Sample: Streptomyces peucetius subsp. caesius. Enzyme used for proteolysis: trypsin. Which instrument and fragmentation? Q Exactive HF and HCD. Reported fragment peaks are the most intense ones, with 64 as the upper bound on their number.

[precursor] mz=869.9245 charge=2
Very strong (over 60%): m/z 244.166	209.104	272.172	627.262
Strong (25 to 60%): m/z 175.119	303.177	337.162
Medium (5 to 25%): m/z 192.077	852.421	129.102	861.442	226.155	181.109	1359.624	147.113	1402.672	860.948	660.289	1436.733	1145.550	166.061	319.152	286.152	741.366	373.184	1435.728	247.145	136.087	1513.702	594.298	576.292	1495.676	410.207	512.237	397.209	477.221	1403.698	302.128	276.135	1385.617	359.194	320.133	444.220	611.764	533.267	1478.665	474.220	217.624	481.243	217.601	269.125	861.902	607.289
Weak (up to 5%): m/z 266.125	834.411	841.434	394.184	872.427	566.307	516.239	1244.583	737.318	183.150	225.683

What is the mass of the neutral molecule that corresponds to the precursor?
It is 1737.834 Da, since (m/z − 1.00728) × 2 gives that value.

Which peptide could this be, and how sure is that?
AHQGTVFQPLGEDDPK
Probability correct: 99%

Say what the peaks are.
244.166 y2+ | 209.104 b2+ | 627.262 int. PLGEDD | 337.162 b3+ | 852.421 y8-H2O+ | 129.102 y1-H2O+ | 226.155 y2-H2O+ | 181.109 a2+ | 147.113 y1+ | 1402.672 y13+ | 660.289 y6+ | 1145.550 y10+ | 319.152 b3-H2O+ | 741.366 b7+ | 247.145 int. VF | 1513.702 y14-NH3+ | 594.298 b6+ | 576.292 b6-H2O+ | 1495.676 b14+ | 512.237 int. PLGED | 397.209 int. PLGE | 477.221 b5-H2O+ | 276.135 int. FQ | 359.194 y3+ | 320.133 b3-NH3+ | 1478.665 b14-NH3+ | 474.220 y4+ | 266.125 int. HQ | 834.411 y15++ | 394.184 b4+ | 566.307 a6+

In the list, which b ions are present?
b2, b3, b4, b6, b7 and b14.